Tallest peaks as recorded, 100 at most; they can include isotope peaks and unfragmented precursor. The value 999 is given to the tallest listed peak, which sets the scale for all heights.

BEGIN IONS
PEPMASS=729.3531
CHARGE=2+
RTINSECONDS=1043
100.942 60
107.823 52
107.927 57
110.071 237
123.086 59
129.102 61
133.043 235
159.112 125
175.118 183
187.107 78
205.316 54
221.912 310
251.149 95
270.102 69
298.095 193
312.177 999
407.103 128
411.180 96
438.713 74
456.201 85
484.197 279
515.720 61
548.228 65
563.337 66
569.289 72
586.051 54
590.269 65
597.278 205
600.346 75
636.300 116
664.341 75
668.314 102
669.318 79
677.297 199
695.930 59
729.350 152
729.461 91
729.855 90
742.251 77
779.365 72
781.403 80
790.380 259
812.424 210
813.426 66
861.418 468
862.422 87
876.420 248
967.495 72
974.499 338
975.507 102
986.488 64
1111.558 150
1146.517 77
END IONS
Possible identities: {"SVC(+57.02)HLALSYDHR": "99%"}
Mods: carbamidomethylation on C3
Elemental formula: C62H96N20O19S
Monoisotopic mass: 1456.6881 Da
Precursor mass error: +2.4 ppm
Bond coverage: 9 of 11
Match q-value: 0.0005
Neutral mass: 1456.692 Da
Order not fixed by the main ion series: S1-V2, Y9-D10
Ions assigned:
mz,ion
110.071,immonium H
133.043,immonium C(cam)
159.112,a2
175.118,y1
187.107,b2
251.149,internal HL
270.102,internal C(+57.02)H-CO
298.095,internal C(+57.02)H
312.177,y2
411.180,internal C(+57.02)HL
456.201,a4
484.197,b4
569.289,a5
590.269,y4
597.278,b5
636.300,y10^2
668.314,b6
669.318,b6 13C
677.297,y5
729.350,prec^2
729.855,prec^2 13C
781.403,b7
790.380,y6
861.418,y7
862.422,y7 13C
974.499,y8
975.507,y8 13C
1111.558,y9
1146.517,b10

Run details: Sample details: organism: Homo sapiens; material: ancient dental calculus; protein fraction: insoluble (GuHCl). The proteins had been digested by trypsin.